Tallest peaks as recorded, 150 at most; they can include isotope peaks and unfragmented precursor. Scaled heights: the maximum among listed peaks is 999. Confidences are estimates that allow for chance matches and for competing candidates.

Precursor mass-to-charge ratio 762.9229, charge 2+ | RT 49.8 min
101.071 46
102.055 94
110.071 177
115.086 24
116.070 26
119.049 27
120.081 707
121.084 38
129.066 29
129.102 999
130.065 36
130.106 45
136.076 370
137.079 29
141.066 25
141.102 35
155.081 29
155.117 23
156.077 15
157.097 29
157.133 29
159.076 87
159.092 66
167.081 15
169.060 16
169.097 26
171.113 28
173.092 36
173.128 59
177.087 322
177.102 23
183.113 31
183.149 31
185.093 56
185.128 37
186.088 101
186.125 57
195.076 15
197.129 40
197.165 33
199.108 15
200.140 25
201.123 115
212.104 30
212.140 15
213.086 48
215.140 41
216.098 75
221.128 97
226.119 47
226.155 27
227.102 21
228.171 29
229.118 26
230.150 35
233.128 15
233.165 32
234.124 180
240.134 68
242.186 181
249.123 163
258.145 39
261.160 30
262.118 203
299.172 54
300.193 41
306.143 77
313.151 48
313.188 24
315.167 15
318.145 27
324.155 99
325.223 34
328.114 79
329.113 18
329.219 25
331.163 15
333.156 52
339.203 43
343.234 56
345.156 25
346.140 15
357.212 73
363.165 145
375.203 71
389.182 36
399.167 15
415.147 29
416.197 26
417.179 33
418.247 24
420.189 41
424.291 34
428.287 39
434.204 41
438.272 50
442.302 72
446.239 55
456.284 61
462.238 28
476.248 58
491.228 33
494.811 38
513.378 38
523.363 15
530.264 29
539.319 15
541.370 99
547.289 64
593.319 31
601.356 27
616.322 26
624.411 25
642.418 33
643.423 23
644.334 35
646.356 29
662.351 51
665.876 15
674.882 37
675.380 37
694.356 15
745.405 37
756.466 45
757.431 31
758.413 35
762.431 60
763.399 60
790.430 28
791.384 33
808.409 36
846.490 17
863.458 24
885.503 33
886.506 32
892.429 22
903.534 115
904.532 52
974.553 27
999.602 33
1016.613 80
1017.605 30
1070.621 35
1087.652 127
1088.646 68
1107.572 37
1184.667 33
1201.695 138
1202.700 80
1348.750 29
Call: LKTVVTNFLANFTG
P(correct): 99%
Next best: n/a
Mods: none | Molecular formula: C71H113N17O20 | Theoretical neutral mass: 1523.8348 Da | Explained intensity: 39% | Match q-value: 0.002 | Protein: ATP synthase subunit alpha, mitochondrial-like (LOC108253615, A0A3Q0JCM3) | Organism: Diaphorina citri | Neutral mass: 1523.831 Da | Order not shown by the fragments: L1-K2, T13-G14
What each peak is: 120.08 is immonium F | 121.08 is immonium F M+1 | 159.08 is y2-18 | 177.09 is y2 | 242.19 is b2 | 299.17 is internal LAN | 300.19 is internal TVV | 306.14 is y3-18 | 315.17 is internal VTN | 324.16 is y3 | 325.22 is b3-18 | 329.22 is internal KTV | 333.16 is internal ANF | 343.23 is b3 | 345.16 is internal TNF-18 | 363.17 is internal TNF | 375.20 is internal NFL | 420.19 is y4-18 | 424.29 is b4-18 | 428.29 is internal KTVV | 434.20 is internal ANFT | 442.30 is b4 | 446.24 is internal NFLA | 462.24 is internal VTNF | 476.25 is internal TNFL | 491.23 is y5-18 | 513.38 is a5 | 523.36 is b5-18 | 541.37 is b5 | 601.36 is b11^2 | 624.41 is b6-18 | 642.42 is b6 | 643.42 is b6 M+1 | 665.88 is b12-18^2 | 674.88 is b12^2 | 675.38 is b12^2 M+1 | 756.47 is b7 | 903.53 is b8 | 904.53 is b8 M+1 | 1016.61 is b9 | 1070.62 is b10-17 | 1087.65 is b10 | 1088.65 is b10 M+1 | 1184.67 is b11-17 | 1201.70 is b11 | 1202.70 is b11 M+1 | 1348.75 is b12

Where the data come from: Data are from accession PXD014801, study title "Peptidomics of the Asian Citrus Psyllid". The sample analysed here came from Diaphorina citri. The study develops methods to extract endogenous peptides from the Asian citrus psyllid, the insect vector of the bacteria causing Huanglongbing, and describes its native peptidome with a focus on candidate neuropeptides. Phenol, chloroform/methanol and TCA/acetone extraction methods were compared. Proteolytic digestion was not part of the sample preparation. The measurements were made on Orbitrap Fusion Lumos.